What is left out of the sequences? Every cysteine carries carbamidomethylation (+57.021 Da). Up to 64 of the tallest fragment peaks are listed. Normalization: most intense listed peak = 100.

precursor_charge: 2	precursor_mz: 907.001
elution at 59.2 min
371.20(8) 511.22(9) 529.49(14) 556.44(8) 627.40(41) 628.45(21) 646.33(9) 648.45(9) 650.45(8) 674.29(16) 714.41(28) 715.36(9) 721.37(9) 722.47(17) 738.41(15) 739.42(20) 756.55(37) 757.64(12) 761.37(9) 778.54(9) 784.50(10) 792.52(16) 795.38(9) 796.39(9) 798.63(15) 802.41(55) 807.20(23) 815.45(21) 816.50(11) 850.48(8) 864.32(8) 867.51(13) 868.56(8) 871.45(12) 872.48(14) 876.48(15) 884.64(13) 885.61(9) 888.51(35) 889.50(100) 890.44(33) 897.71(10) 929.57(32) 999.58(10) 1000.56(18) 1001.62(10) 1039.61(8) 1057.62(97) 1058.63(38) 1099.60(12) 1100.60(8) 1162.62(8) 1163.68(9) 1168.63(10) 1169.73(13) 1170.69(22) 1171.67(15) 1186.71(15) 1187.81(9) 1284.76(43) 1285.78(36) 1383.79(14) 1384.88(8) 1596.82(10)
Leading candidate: TVTQVNLGANTSPQALAK
Chance of being right: 0.99
Mods: none | Molecular formula: C77H133N23O27 | Calculated monoisotopic mass: 1811.9741 Da | Share of listed intensity explained: 56% | Cleavages seen: 10 of 17 | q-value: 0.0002 | Protein match: Lipoprotein (MXAN_6577, Q1CY24) | Protein positions: 275-292 | Organism: Myxococcus xanthus
Assigned peaks: 1057.62 is y11; 1284.76 is y13; 627.40 is y6; 1058.63 is y11 isotope; 756.55 is b7 or y15^2+; 1285.78 is y13 isotope; 929.57 is y9; 714.41 is y7; 807.20 is y16^2+; 1170.69 is y12; 628.45 is y6 isotope; 815.45 is y8; 739.42 is b7-NH3; 1000.56 is y10; 1171.67 is y12 isotope; 1186.71 is b12; 738.41 is b7-H2O; 529.49 is b5 or y11^2+; 1383.79 is y14; 867.51 is b9-NH3; 884.64 is b9; 1099.60 is b11; 816.50 is y8 isotope; 1168.63 is b12-H2O; 1001.62 is y10 isotope; 715.36 is y7 isotope; 1187.81 is b12 isotope; 796.39 is b8-NH3; 1384.88 is y14 isotope; 868.56 is b9-NH3 isotope; 1039.61 is y11-H2O; 1100.60 is b11 isotope

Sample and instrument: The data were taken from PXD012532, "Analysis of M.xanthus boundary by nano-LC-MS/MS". The sample derives from Myxococcus xanthus DK 1622. Conditions of this sample: strain: DK1622; material: colony cells from interaction zone; medium: CTT agar (1.5%); pairing: wild type with wild type (non-boundary); genotype: wild type. Peptides were produced with trypsin as the protease. Peptides were fragmented with CID and the spectra were recorded on LTQ Orbitrap Velos. Fragments were measured at unit resolution, so match them within 0.5 m/z.